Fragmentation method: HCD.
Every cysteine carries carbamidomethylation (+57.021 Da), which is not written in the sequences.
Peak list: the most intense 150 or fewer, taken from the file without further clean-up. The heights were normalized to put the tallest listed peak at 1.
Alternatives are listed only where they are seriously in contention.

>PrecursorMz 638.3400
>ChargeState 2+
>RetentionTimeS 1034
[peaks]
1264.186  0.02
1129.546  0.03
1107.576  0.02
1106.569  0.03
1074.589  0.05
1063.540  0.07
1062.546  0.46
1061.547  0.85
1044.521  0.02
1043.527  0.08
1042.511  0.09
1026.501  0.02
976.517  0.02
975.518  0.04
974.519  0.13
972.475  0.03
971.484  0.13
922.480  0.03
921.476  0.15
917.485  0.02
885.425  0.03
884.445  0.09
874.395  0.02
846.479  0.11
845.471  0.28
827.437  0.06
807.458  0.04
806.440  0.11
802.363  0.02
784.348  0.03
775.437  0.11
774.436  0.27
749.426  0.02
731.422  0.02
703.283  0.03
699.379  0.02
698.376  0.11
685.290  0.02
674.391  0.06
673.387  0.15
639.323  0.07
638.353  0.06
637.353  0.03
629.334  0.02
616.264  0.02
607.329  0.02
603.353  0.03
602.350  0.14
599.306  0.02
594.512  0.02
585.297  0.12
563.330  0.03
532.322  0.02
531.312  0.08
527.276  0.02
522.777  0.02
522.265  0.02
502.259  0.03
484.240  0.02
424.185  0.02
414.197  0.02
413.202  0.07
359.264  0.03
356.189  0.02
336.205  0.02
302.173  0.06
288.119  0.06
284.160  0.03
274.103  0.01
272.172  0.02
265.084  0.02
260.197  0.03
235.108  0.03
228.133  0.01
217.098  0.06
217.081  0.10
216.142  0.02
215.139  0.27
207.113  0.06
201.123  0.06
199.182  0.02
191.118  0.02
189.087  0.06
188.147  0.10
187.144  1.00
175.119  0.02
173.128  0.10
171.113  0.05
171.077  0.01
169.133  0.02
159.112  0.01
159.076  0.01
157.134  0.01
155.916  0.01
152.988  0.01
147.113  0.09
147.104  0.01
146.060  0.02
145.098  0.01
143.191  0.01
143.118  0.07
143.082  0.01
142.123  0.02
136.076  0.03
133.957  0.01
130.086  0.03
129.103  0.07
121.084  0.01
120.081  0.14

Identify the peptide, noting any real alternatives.
TISQ[Deamidated]ATAAGDVIK - almost certain, 99%

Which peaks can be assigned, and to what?
129.103: y(1)-H2O, 130.086: y(1)-NH3, 143.082: int. AA, 147.113: y(1), 173.128: int. IS-CO, 187.144: a(2), 188.147: a(2) 13C, 189.087: int. SQ[Deamidated]-CO, 201.123: int. IS, 215.139: b(2), 216.142: b(2) 13C, 217.081: int. SQ[Deamidated], 260.197: y(2), 284.160: b(3)-H2O, 288.119: int. SQ[Deamidated]A, 302.173: b(3), 359.264: y(3), 413.202: b(4)-H2O, 484.240: b(5)-H2O, 522.265: y(11)-H2O++, 531.312: y(5), 602.350: y(6), 603.353: y(6) 13C, 629.334: prec-H2O++, 673.387: y(7), 674.391: y(7) 13C, 774.436: y(8), 775.437: y(8) 13C, 845.471: y(9), 846.479: y(9) 13C, 974.519: y(10), 975.518: y(10) 13C, 976.517: y(10) 13C2, 1043.527: y(11)-H2O, 1044.521: y(11)-H2O 13C, 1061.547: y(11), 1062.546: y(11) 13C, 1063.540: y(11) 13C2

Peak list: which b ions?
b2 and b3.

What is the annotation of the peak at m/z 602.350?
The peak at m/z 602.350 is y(6): the last 6 residues (AGDVIK), charge 1+.

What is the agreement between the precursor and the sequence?
The theoretical m/z is 638.3432, which gives an error of -5.0 ppm.

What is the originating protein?
Cytochrome b-c1 complex subunit 2, mitochondrial (UQCRC2, P22695), residues 340 to 352.